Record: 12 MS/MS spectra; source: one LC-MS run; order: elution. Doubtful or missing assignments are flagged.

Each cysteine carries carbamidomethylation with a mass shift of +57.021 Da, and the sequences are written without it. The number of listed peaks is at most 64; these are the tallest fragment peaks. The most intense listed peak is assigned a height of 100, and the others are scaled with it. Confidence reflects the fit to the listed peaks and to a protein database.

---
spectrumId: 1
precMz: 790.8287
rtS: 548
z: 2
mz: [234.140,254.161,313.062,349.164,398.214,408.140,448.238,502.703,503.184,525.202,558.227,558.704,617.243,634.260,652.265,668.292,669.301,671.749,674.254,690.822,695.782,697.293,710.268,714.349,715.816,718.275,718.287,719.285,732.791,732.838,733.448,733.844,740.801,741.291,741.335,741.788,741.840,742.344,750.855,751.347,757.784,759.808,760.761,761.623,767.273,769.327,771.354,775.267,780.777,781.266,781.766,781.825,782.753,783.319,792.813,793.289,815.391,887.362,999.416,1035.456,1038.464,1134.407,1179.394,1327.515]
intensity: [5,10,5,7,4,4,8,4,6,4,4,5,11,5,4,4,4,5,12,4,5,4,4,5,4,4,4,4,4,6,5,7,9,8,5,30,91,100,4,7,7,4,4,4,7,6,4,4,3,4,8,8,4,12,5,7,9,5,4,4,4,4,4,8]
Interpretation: RPS[Phospho]TEDTHEVDSK
Estimated probability: 50%
Lower-ranked matches: RPST[Phospho]EDTHEVDSK (45%)
Source protein: Transient receptor potential cation channel subfamily M member 7 (TRPM7, Q96QT4)
Location: 1502-1514
Peak annotations (first sequence): 448.24 is y4+, 714.35 is y6+, 815.39 is y7+, 1327.52 is y11+, 254.16 is b2+, 502.70 is b8++, 674.25 is b11++, 349.16 is y6-NH3++, 668.29 is b6-H3PO4+, 1035.46 is b9-H3PO4+, 558.70 is b9-NH3++, 741.84 is prec-H3PO4++, 781.83 is prec-H2O++, 742.34 is prec-H3PO4++ M+1

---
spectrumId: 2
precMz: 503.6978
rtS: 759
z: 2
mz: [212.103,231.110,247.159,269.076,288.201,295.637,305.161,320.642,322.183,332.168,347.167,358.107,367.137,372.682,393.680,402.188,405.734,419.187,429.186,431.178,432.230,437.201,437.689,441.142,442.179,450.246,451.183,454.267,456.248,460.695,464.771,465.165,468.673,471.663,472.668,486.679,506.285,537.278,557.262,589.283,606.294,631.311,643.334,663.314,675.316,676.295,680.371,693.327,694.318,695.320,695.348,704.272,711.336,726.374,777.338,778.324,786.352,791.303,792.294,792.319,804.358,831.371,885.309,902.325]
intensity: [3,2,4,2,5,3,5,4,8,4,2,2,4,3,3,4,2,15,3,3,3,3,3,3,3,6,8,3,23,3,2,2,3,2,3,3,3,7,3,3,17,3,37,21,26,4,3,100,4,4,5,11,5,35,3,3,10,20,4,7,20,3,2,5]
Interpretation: SQSS[Phospho]SQFR
Estimated probability: 98%
Lower-ranked matches: none
Calculated mass: 1005.3917 Da
Bond coverage: 5 of 7
Source protein: Serine/threonine-protein phosphatase 2A 56 kDa regulatory subunit epsilon isoform (PPP2R5E, Q16537)
Location: 30-37
Peak annotations: 322.18 is y2+, 450.25 is y3+, 537.28 is y4+, 704.27 is y5+, 791.30 is y6+, 305.16 is y2-NH3+, 432.23 is y3-H2O+, 606.29 is y5-H3PO4+, 693.33 is y6-H3PO4+, 347.17 is y6-H3PO4++, 902.33 is y7-NH3+, 451.18 is y7-H2O++

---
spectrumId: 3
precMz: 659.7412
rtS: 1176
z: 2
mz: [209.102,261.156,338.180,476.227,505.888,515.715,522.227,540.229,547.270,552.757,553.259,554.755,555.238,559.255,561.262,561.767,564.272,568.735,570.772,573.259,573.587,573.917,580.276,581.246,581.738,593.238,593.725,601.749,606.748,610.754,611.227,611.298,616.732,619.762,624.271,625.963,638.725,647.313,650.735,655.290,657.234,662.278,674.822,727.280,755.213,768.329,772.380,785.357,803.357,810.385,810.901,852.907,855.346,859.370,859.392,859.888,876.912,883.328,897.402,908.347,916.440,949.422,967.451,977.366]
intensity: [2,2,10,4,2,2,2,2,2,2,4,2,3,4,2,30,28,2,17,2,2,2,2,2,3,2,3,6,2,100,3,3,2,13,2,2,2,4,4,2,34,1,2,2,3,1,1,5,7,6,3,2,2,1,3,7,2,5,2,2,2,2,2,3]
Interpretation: S[Phospho]RSYT[Phospho]PEYR
Estimated probability: 70%
Lower-ranked matches: SRS[Phospho]YT[Phospho]PEYR (30%)
Source protein: Transformer-2 protein homolog alpha (TRA2A, Q13595)
Location: 84-92
Peak annotations (first sequence): 338.18 is y2+, 564.27 is y4+, 908.35 is y6+, 755.21 is b5+, 647.31 is y5-H3PO4+, 727.28 is y5-H2O+, 810.39 is y6-H3PO4+, 897.40 is y7-H3PO4+, 977.37 is y7-H2O+, 476.23 is b4-H3PO4+, 657.23 is b5-H3PO4+, 883.33 is b7-H3PO4+, 610.75 is prec-H3PO4++, 650.74 is prec-H2O++

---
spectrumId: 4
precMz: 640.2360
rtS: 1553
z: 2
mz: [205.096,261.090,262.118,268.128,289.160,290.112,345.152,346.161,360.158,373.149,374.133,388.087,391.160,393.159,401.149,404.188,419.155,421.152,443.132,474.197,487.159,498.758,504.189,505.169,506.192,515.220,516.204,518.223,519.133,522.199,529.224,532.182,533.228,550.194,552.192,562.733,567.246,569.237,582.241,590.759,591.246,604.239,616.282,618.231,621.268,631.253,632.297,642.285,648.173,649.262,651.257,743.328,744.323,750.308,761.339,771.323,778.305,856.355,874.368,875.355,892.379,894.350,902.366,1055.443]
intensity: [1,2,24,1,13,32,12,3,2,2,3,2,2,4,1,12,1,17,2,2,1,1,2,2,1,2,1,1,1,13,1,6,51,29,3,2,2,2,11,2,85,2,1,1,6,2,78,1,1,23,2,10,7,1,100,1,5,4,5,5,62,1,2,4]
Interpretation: GS[Phospho]YMEVEDNR
Estimated probability: 99%
Lower-ranked matches: none
Calculated mass: 1278.4588 Da
Bond coverage: 7 of 9
Source protein: Aquaporin-4 (AQP4, P55087)
Location: 275-284
Peak annotations: 289.16 is y2+, 404.19 is y3+, 533.23 is y4+, 632.30 is y5+, 761.34 is y6+, 892.38 is y7+, 1055.44 is y8+, 388.09 is b3+, 519.13 is b4+, 648.17 is b5+, 515.22 is y4-H2O+, 516.20 is y4-NH3+, 743.33 is y6-H2O+, 874.37 is y7-H2O+, 875.36 is y7-NH3+, 562.73 is y9-H3PO4++, 290.11 is b3-H3PO4+, 421.15 is b4-H3PO4+, 550.19 is b5-H3PO4+, 649.26 is b6-H3PO4+, 778.31 is b7-H3PO4+, 591.25 is prec-H3PO4++, 261.09 is ME internal, 360.16 is MEV internal

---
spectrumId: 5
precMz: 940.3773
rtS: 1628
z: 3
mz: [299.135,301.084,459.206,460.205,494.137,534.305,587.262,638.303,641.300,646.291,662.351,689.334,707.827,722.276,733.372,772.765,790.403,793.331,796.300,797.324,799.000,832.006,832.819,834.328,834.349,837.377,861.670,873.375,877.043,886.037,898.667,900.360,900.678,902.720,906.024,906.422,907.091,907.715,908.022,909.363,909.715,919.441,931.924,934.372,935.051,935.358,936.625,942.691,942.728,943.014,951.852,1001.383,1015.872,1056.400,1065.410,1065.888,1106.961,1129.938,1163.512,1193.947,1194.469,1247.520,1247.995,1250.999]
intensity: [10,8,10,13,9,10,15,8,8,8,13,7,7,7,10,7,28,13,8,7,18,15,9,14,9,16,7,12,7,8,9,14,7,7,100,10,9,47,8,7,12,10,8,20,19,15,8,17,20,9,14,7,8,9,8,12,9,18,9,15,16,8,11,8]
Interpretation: YYS[Phospho]PCEEHPAETNQNEGAESGTIR
Estimated probability: 65%
Lower-ranked matches: YY[Phospho]SPCEEHPAETNQNEGAESGTIR (20%); another sequence or form (15%)
Source protein: Rho guanine nucleotide exchange factor 35 (ARHGEF35, A5YM69)
Location: 182-205
Peak annotations (first sequence): 662.35 is y6+, 733.37 is y7+, 790.40 is y8+, 919.44 is y9+, 638.30 is y12++, 837.38 is y16++, 1163.51 is y21++, 494.14 is b3+, 772.77 is b12++, 299.14 is a2+, 907.72 is prec-H3PO4+++, 934.37 is prec-H2O+++

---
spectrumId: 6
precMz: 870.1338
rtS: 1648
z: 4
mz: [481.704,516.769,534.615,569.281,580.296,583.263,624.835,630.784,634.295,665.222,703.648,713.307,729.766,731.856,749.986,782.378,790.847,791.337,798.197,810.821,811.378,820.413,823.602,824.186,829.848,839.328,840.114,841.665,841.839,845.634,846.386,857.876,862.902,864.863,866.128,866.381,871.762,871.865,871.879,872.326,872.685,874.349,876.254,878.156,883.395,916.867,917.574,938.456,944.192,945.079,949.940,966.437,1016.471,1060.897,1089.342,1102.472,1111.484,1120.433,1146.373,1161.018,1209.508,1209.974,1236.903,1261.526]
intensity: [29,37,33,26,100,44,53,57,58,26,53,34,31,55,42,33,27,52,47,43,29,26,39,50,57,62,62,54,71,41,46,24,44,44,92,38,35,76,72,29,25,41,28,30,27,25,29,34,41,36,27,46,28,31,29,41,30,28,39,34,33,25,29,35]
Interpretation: RHSSDINHLVTQGRESPEGSY[Phospho]TDDANQEVR
Estimated probability: 40%
Lower-ranked matches: RHSSDINHLVTQGRES[Phospho]PEGSYTDDANQEVR (15%); another sequence or form (45%)
Peak annotations (first sequence): 874.35 is y15++, 1209.51 is y21++, 583.26 is b5+, 580.30 is b10++, 534.62 is b14+++, 945.08 is b25+++, 845.63 is prec-H3PO4++++

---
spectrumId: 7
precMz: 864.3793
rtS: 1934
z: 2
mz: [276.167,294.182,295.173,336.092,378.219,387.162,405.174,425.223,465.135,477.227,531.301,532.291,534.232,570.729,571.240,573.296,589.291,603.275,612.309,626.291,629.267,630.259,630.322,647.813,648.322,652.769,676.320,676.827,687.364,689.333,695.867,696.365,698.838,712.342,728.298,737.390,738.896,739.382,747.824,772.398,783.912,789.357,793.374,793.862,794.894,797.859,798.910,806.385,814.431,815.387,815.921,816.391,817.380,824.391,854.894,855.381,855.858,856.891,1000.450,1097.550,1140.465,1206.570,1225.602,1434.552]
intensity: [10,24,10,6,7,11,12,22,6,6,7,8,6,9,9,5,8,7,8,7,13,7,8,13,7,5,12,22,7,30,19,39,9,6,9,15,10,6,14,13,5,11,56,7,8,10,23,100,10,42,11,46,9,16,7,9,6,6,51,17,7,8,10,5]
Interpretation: YATS[Phospho]PKPNNSYMFK
Estimated probability: 98%
Lower-ranked matches: none
Calculated mass: 1726.7426 Da
Bond coverage: 6 of 13
Source protein: Protein FAM117B (FAM117B, Q6P1L5)
Location: 454-467
Peak annotations: 294.18 is y2+, 425.22 is y3+, 789.36 is y6+, 1000.45 is y8+, 1225.60 is y10+, 728.30 is b6+, 1140.47 is b10+, 570.73 is b10++, 1434.55 is b12+, 276.17 is y2-H2O+, 647.81 is y11-H3PO4++, 405.17 is b4-H3PO4+, 630.32 is b6-H3PO4+, 603.28 is b11-H3PO4++, 815.39 is prec-H3PO4++, 855.38 is prec-H2O++, 855.86 is prec-NH3++

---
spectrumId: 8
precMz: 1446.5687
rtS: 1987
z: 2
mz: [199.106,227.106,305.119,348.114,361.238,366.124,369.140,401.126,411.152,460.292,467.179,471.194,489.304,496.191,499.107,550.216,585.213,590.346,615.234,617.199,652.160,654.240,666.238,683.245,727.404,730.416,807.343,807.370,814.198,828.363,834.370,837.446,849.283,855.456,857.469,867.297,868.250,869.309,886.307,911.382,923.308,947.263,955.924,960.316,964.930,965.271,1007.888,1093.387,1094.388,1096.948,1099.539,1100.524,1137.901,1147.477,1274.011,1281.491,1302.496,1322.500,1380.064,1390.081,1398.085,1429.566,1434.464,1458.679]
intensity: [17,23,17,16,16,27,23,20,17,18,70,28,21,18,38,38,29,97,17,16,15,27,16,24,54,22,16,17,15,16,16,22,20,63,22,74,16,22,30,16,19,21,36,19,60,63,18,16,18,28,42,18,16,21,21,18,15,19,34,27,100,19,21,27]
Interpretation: YSDTTDS[Phospho]DPENEPFDEDQHTQITK
Estimated probability: 85%
Lower-ranked matches: YSDTT[Phospho]DSDPENEPFDEDQHTQITK (10%)
Calculated mass: 2891.1295 Da
Bond coverage: 11 of 23
Source protein: Phosphatidylinositol 3,4,5-trisphosphate 3-phosphatase and dual-specificity protein phosphatase PTEN (PTEN, P60484)
Location: 379-402
Peak annotations (first sequence): 361.24 is y3+, 489.30 is y4+, 590.35 is y5+, 727.40 is y6+, 855.46 is y7+, 1099.54 is y9+, 1458.68 is y12+, 366.12 is b3+, 467.18 is b4+, 683.25 is b6+, 965.27 is b8+, 1434.46 is b12+, 837.45 is y7-H2O+, 955.92 is y16-NH3++, 1096.95 is y18-NH3++, 348.11 is b3-H2O+, 550.22 is b5-H2O+, 867.30 is b8-H3PO4+, 947.26 is b8-H2O+, 1093.39 is b10-H3PO4+, 1274.01 is b22-H3PO4++, 499.11 is TDS[Phospho]D internal, 1094.39 is b10-H3PO4+ M+1

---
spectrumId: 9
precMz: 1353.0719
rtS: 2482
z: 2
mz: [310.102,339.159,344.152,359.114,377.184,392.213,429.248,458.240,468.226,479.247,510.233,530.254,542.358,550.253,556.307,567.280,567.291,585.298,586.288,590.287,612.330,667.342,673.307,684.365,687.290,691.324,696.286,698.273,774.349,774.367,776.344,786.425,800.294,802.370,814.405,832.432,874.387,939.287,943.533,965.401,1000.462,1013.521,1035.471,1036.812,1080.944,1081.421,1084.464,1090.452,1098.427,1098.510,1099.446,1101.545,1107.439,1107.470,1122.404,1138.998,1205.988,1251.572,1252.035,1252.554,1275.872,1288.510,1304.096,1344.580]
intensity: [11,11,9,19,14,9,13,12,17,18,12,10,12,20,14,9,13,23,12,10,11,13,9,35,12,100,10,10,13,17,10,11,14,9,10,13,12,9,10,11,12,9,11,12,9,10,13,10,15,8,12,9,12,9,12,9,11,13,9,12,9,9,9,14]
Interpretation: QSQIQVFEDGADTTSPET[Phospho]PDSSASK
Estimated probability: 90%
Lower-ranked matches: none
Calculated mass: 2704.1389 Da
Bond coverage: 7 of 24
Source protein: Dynactin subunit 1 (DCTN1, Q14203)
Location: 91-115
Peak annotations: 392.21 is y4+, 479.25 is y5+, 691.32 is y7+, 1098.43 is y10+, 344.15 is b3+, 585.30 is b5+, 684.37 is b6+, 673.31 is y7-H2O+, 774.37 is y8-H3PO4+, 1000.46 is y10-H3PO4+, 567.29 is b5-H2O+, 667.34 is b6-NH3+, 814.41 is b7-NH3+, 1304.10 is prec-H3PO4++

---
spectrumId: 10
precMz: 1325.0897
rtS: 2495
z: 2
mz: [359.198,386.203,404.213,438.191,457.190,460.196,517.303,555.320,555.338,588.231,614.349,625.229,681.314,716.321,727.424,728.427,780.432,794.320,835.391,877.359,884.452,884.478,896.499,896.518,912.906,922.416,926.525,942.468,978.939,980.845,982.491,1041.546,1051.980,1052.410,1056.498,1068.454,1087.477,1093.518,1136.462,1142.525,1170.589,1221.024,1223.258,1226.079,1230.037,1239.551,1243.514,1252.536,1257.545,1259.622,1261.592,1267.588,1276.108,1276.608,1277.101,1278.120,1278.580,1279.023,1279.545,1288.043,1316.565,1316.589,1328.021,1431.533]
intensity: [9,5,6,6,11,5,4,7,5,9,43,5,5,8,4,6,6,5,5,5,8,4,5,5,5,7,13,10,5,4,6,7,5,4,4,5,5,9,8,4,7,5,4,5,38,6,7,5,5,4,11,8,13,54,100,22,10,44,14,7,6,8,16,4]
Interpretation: TPEEMKHSQS[Phospho]MIEDAQLPLEQK
Estimated probability: 50%
Lower-ranked matches: TPEEMKHS[Phospho]QSMIEDAQLPLEQK (40%)
Source protein: Ras GTPase-activating-like protein IQGAP2 (IQGAP2, Q13576)
Location: 1349-1370
Peak annotations (first sequence): 404.21 is y3+, 517.30 is y4+, 614.35 is y5+, 727.42 is y6+, 926.53 is y8+, 1041.55 is y9+, 1170.59 is y10+, 457.19 is b4+, 588.23 is b5+, 716.32 is b6+, 1068.45 is b9+, 386.20 is y3-H2O+, 982.49 is y17-H3PO4++, 922.42 is b8-H2O+, 912.91 is b16-H3PO4++, 1243.51 is b21-NH3++, 1276.11 is prec-H3PO4++, 1316.59 is prec-NH3++

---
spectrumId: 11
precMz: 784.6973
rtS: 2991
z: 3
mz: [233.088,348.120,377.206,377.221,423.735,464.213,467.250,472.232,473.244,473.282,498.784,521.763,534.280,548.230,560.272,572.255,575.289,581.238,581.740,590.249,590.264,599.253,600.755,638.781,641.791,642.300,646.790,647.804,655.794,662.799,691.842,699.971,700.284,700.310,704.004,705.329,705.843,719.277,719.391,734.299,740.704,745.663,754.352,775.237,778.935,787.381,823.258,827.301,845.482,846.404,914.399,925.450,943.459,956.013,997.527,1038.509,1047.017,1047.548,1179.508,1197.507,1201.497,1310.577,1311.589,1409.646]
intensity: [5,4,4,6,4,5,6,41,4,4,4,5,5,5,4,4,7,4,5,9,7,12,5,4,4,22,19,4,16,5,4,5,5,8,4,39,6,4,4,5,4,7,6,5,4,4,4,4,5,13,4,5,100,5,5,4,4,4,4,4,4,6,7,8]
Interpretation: MESMNRPYTSLVPPLS[Phospho]PQPK
Estimated probability: 90%
Lower-ranked matches: none
Calculated mass: 2351.1055 Da
Bond coverage: 5 of 19
Source protein: Ras-associated and pleckstrin homology domains-containing protein 1 (RAPH1, Q70E73)
Location: 595-614
Peak annotations: 846.40 is y7+, 943.46 is y8+, 472.23 is y8++, 521.76 is y9++, 348.12 is b3+, 1197.51 is b10+, 599.25 is b10++, 1310.58 is b11+, 655.79 is b11++, 1409.65 is b12+, 705.33 is b12++, 845.48 is y8-H3PO4+, 925.45 is y8-H2O+, 997.53 is y18-H3PO4++, 590.25 is b10-H2O++, 646.79 is b11-H2O++, 1311.59 is b11+ M+1

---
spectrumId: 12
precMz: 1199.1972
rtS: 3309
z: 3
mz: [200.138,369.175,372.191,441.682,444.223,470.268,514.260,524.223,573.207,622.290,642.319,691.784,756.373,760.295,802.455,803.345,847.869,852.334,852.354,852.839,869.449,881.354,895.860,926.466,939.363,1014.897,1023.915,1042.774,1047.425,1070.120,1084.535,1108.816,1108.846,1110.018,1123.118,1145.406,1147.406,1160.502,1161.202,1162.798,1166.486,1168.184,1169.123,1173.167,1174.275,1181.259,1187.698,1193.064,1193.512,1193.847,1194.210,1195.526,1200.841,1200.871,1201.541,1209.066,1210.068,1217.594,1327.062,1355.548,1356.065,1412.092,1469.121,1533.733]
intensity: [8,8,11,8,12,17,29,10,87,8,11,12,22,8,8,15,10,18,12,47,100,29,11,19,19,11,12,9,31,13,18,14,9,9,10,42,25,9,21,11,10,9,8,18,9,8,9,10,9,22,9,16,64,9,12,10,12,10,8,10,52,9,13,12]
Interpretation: QFIAAQNLGPASGHGTPASSPSSSSLPS[Phospho]PM[Oxidation]S[Phospho]PTPR
Estimated probability: 90%
Lower-ranked matches: none
Calculated mass: 3594.5851 Da
Bond coverage: 11 of 34
Source protein: Palladin (PALLD, Q8WX93)
Location: 736-770
Peak annotations: 470.27 is y4+, 881.35 is y7+, 1145.41 is y9+, 573.21 is y9++, 760.30 is y13++, 852.33 is y15++, 895.86 is y16++, 939.36 is y17++, 1327.06 is y26++, 1355.55 is y27++, 1412.09 is y28++, 1469.12 is y29++, 1047.43 is y9-H3PO4+, 524.22 is y9-H3PO4++, 1160.50 is y10-H3PO4+, 803.35 is y15-H3PO4++, 1014.90 is y19-NH3++, 372.19 is b3-NH3+, 514.26 is b5-NH3+, 642.32 is b6-NH3+, 756.37 is b7-NH3+, 869.45 is b8-NH3+, 926.47 is b9-NH3+, 1533.73 is b16-NH3+, 1217.59 is b26-NH3++, 1193.51 is prec-NH3+++, 1193.85 is prec-NH3+++ M+1

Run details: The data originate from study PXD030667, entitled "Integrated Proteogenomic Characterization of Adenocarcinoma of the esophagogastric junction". Species: Homo sapiens. Proteolytic enzyme: trypsin. Data acquired on autoflex.